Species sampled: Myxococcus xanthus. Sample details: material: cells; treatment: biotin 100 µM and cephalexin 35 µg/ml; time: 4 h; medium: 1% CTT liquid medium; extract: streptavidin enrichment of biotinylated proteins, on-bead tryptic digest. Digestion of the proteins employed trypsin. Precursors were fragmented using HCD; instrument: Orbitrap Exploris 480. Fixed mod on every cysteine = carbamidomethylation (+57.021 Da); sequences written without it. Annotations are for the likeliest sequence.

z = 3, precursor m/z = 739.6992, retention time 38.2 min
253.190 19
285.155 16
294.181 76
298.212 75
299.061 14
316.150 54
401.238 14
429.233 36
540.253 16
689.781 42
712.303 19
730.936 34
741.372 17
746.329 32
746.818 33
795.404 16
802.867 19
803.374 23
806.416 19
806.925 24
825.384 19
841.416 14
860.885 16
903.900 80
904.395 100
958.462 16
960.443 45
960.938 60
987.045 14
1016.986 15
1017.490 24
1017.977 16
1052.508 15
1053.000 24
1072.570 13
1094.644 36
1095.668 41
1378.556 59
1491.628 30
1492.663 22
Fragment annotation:
294.181,y2 +FK
540.253,y4 +MD
712.303,y6 +GD
825.384,y7 +L
1378.556,y12
689.781,y12²⁺
1491.628,y13 +L
746.329,y13²⁺
802.867,y14²⁺ +I
903.900,y16²⁺ +SD
960.443,y17²⁺ +L
1016.986,y18²⁺ +I
1052.508,y19²⁺ +A
298.212,b3 +IAI
316.150,internal-LSD
429.233,internal-ILSD
803.374,y14²⁺ M+1
904.395,y16²⁺ M+1
960.938,y17²⁺ M+1
1017.490,y18²⁺ M+1
Best candidate: IAILSDILGDEDHLGDMDFK, high
Modified residues: none
Molecular formula: C97H153N23O34S
Precursor error: +3.9 ppm
Bond coverage: 11 of 19
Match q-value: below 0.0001
Protein match: Polyribonucleotide nucleotidyltransferase (pnp, Q1DAM1)
Residues: 475-494
Measured neutral mass: 2216.076 Da
Residues whose order the peaks leave open: S5-D6, G9-H13, G15-D16, M17-D18, F19-K20